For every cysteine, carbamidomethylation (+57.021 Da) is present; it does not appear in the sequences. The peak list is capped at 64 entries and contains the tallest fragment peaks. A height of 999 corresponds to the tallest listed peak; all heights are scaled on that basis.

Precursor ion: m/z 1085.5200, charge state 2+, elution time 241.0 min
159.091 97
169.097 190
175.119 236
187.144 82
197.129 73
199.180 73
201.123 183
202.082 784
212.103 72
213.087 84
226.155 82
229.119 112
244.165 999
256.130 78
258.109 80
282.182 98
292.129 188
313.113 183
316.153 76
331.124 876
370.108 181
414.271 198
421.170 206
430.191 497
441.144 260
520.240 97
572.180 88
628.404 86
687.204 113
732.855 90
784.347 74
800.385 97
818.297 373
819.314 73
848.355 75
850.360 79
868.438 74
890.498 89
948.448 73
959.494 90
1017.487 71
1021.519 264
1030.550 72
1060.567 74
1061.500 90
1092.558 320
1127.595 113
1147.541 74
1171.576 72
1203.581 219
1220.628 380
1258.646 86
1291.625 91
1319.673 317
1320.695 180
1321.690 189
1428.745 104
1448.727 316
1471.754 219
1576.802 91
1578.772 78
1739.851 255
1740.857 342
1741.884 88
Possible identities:
  NSEVYQEVQAMFDTLGIPK selected as M+1 - 90%
Chemical formula: C96H149N23O32S
Calculated mass: 2168.0460 Da
Intensity explained: 58%
Bond coverage: 13 of 18
Protein: Protein FAM98B (FAM98B, Q52LJ0)
Organism: Homo sapiens
Measured neutral mass: 2169.025 Da (M+1 peak)
Peak annotations: internal EV-CO = 201.123 | b2 = 202.082 | y2-H2O = 226.155 | internal EV = 229.119 | y2 = 244.165 | internal QE = 258.109 | internal YQ = 292.129 | b3-H2O = 313.113 | b3 = 331.124 | y4 = 414.271 | internal YQE = 421.170 | b4 = 430.191 | internal EVYQ = 520.240 | y6 = 628.404 | b7 = 850.360 | y8 = 890.498 | y9 = 1021.519 | y10 = 1092.558 | y11 = 1220.628 | y13 = 1448.727 | y14 = 1576.802 | y15 = 1739.851 | y15 13C = 1740.857

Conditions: Source species: Homo sapiens. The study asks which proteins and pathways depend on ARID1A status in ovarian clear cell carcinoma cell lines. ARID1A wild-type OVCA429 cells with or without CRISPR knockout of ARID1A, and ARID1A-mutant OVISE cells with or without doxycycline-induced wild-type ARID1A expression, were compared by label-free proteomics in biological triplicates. Recorded for this sample: strain: OVISE; material: cultured cells; genotype: ARID1A mutant with tet-inducible wild-type ARID1A; treatment: vehicle (DMSO); time: 96 h; medium: RPMI 1640 with 10% fetal calf serum. Enzymatic digestion was performed using trypsin. The method of fragmentation was HCD.